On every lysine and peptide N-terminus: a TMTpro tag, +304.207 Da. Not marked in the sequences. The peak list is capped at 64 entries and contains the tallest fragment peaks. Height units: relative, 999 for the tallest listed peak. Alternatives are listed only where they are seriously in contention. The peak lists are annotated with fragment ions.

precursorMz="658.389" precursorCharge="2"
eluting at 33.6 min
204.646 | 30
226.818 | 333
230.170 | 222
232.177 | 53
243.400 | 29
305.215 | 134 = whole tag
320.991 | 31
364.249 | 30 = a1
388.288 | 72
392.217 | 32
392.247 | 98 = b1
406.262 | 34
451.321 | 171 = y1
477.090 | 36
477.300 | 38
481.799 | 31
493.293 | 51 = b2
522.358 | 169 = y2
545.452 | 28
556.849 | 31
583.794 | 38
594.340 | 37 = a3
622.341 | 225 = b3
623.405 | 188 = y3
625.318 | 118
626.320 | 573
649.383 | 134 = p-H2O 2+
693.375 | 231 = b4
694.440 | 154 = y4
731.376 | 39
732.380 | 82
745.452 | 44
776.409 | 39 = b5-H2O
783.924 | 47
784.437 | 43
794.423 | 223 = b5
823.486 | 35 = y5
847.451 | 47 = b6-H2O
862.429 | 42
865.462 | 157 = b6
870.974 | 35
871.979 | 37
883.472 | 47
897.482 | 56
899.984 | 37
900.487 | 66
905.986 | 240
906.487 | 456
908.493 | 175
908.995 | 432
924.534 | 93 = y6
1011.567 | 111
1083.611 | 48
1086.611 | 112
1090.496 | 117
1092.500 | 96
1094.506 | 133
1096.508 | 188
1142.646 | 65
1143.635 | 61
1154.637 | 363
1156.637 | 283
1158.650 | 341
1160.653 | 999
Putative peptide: STEATAK
Posterior probability: 0.99
Runners-up: -
Elemental formula: C44[13C]14H100N10[15N]4O19
Calculated monoisotopic mass: 1314.7640 Da
Share of listed intensity explained: 25%
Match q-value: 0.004
Neutral mass: 1314.763 Da
Cleavage: one end was not made by the enzyme
Stretches of unproven order: none

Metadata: The proteins underwent trypsin digestion. These spectra were measured on Orbitrap Fusion Lumos.